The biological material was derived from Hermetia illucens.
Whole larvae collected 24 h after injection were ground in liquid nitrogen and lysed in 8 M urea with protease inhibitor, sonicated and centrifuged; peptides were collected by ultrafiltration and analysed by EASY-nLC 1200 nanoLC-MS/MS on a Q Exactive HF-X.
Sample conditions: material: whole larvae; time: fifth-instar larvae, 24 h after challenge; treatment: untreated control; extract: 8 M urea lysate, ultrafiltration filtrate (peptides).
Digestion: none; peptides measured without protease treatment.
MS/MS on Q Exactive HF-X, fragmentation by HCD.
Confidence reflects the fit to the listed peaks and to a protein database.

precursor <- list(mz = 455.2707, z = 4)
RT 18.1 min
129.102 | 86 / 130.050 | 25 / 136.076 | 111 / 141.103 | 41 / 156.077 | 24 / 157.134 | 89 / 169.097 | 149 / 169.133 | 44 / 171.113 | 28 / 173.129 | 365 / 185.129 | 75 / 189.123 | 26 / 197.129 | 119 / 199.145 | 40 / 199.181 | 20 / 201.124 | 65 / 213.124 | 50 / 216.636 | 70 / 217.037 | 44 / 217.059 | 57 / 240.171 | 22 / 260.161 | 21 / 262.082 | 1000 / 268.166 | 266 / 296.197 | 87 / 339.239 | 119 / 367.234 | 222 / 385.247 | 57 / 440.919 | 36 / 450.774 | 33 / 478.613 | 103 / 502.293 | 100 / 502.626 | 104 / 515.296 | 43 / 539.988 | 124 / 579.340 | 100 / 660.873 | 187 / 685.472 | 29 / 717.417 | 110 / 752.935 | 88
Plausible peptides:
  SLLALYKEKKERPRS [secure, 99%]
Chemical formula: C81H140N24O23
Theoretical neutral mass: 1817.0523 Da
Precursor mass error: +0.8 ppm
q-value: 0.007
Protein: Small ribosomal subunit protein uS12 (HERILL_LOCUS11111, A0A7R8UWN8)
Protein's organism: Hermetia illucens
Precursor neutral mass: 1817.054 Da
Residues the ladder does not order: S1-L2, K7-E8, K9-S15
Peaks accounted for: {"a2": 173.13, "b4-H2O": 367.23, "y10^2": 660.87, "y13^3": 539.99, "imm Y": 136.08, "y11^2": 717.42, "y12^3 iso1": 502.63, "y11^3": 478.61, "y12^3": 502.29, "y9^2": 579.34, "int(LA-CO)": 157.13, "y12^2": 752.94, "b3-H2O": 296.20, "int(LA)": 185.13, "b2": 201.12, "b4": 385.25, "y10^3": 440.92, "y7^2": 450.77}